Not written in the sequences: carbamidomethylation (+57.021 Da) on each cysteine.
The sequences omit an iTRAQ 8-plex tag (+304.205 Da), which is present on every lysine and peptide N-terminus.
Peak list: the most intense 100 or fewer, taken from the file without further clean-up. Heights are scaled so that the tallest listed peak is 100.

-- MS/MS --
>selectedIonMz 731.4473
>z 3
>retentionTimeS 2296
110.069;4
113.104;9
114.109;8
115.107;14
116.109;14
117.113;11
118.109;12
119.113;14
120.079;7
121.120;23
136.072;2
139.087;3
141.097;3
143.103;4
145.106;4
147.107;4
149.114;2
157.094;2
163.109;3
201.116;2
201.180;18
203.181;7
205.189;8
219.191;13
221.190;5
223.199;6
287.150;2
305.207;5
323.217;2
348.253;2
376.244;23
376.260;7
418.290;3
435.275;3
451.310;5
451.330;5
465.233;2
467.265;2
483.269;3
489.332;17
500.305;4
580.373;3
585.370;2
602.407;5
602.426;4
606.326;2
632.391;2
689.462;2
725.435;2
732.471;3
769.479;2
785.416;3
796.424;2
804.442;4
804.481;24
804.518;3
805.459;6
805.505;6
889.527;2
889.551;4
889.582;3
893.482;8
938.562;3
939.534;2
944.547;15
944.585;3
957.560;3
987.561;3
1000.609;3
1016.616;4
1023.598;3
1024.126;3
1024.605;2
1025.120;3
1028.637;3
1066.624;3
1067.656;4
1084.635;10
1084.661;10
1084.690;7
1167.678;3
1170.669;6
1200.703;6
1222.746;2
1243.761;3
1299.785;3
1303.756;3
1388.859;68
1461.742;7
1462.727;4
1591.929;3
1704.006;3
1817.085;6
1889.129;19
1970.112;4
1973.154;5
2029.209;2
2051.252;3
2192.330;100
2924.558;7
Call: ALLSDPVFRPLVEK 99%
Chemical formula: C88[13C]14H170N24[15N]2O26 | Calculated mass: 2191.3190 Da | Mass error: +0.5 ppm | Share of listed intensity explained: 52%
Explained peaks: y1 at 451.310, y5 at 889.551, y9 at 1388.859, y12 at 1704.006, y13 at 1817.085, b1 at 376.244, b2 at 489.332, b3 at 602.426, b4 at 689.462, b5 at 804.481, b7 at 1000.609, b9 at 1303.756, y6-NH3 at 1028.637, a1 at 348.253, parent-H2O+++ at 725.435, parent at 2192.330, reporter ion at 113.104, reporter ion at 114.109, reporter ion at 115.107, reporter ion at 116.109, reporter ion at 117.113, reporter ion at 118.109, reporter ion at 119.113, reporter ion at 121.120

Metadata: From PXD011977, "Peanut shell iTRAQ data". Taxonomy: Arachis hypogaea. Sample conditions: run type: fraction series; material: shell; extract: high-pH reversed-phase peptide fraction; itraq channels: mixed treatment conditions. The digestion used trypsin. Spectra from TripleTOF 5600.